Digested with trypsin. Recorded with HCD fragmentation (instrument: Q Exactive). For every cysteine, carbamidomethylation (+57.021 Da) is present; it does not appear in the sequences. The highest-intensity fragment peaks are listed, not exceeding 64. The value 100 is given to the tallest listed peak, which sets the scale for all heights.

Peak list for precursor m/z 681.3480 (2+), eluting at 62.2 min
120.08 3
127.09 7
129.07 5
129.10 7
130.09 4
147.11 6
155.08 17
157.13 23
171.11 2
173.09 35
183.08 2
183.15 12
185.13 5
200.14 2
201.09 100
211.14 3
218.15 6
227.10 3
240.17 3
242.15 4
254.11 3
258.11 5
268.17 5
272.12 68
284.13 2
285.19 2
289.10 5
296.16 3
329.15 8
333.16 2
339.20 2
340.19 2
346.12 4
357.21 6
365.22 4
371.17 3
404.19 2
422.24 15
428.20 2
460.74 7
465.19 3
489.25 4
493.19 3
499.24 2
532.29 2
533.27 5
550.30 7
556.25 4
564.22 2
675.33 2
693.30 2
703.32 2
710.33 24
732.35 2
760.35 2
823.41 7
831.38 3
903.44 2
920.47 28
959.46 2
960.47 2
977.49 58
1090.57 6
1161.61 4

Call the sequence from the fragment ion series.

The precursor ion at m/z 681.3480 carries charge 2+, so its neutral mass is 1360.681 Da.

y ions in order from the C-terminus, measured from water plus a proton (19.018):
y1 147.11: +128.09 = K
y2 218.15: +71.04 = A
y3 365.22: +147.07 = F
y4 422.24: +57.02 = G
y5 550.30: +128.06 = Q
y6 710.33: +160.03 = C(+57.02)
y7 823.41: +113.08 = L/I
y8 920.47: +97.06 = P
y9 977.49: +57.02 = G
y10 1090.57: +113.08 = L/I
y11 1161.61: +71.04 = A
The gap from the last y ion to the whole peptide (MH+) is 200.08, which corresponds to possibly A + E (order not shown)

b ions in order from the N-terminus, measured from a proton (1.007):
b2 201.09: +200.08 = possibly A + E (order not shown)
b3 272.12: +71.03 = A

Sequence with mass gaps: [200.08]ALGPLCQGFAK. Read L as L or I.

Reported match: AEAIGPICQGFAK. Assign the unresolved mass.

AE weighs 200.080, for the gap of 200.08.
Whole peptide: calculated 1360.681 Da, measured 1360.681.

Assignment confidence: 99%
Annotation:
201.09,b(2)
272.12,b(3)
977.49,y(9)
173.09,a(2)
920.47,y(8)
710.33,y(6)
157.13,int. AI-28
155.08,int. GP
422.24,y(4)
183.15,int. PI-28
129.10,y(1)-18
127.09,int. GP-28
550.30,y(5)
823.41,y(7)
460.74,y(8)(2+)
1090.57,y(10)
218.15,y(2)
147.11,y(1)
268.17,int. IGP
185.13,int. AI
533.27,y(5)-17
289.10,int. CQ
346.12,int. CQG
489.25,y(9)(2+)
556.25,int. PICQG
1161.61,y(11)
365.22,y(3)
242.15,int. AIG
130.09,y(1)-17
371.17,int. PIC
211.14,int. PI
254.11,b(3)-18
493.19,int. CQGF
120.08,imm(F)
703.32,int. PICQGF
428.20,int. GPIC
960.47,y(9)-17
171.11,int. IG
339.20,int. AIGP
499.24,int. PICQ
404.19,int. QGFA
693.30,y(6)-17
333.16,int. QGF
183.08,b(2)-18
903.44,y(8)-17
200.14,y(2)-18